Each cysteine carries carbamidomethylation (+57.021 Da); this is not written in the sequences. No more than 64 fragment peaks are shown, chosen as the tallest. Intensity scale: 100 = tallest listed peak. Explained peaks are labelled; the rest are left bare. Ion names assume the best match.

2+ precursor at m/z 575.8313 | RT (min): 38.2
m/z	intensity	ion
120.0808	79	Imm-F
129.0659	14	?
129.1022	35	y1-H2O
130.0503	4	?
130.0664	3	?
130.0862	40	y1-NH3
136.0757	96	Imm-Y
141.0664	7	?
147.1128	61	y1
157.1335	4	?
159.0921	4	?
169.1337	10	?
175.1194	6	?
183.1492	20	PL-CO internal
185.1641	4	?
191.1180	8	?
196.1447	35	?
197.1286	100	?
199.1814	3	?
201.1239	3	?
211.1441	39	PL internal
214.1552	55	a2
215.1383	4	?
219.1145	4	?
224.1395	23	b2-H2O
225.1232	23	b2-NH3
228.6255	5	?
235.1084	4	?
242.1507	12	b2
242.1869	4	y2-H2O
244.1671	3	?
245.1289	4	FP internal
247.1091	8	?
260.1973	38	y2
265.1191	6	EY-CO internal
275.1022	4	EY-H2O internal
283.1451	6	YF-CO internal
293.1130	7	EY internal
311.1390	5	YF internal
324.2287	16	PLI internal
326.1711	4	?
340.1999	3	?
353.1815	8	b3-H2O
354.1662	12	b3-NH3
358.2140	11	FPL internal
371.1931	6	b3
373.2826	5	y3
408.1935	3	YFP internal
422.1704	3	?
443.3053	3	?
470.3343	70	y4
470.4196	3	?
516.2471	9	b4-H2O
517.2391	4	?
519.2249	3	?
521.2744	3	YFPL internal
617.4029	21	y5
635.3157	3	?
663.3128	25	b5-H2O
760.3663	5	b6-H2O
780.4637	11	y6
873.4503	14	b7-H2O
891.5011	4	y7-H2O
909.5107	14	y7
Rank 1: QLEYFPLIK - 0.65; or QIEYFPLIK - 0.30

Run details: Protease used: trypsin. Instrument: Q Exactive HF; fragmentation: HCD.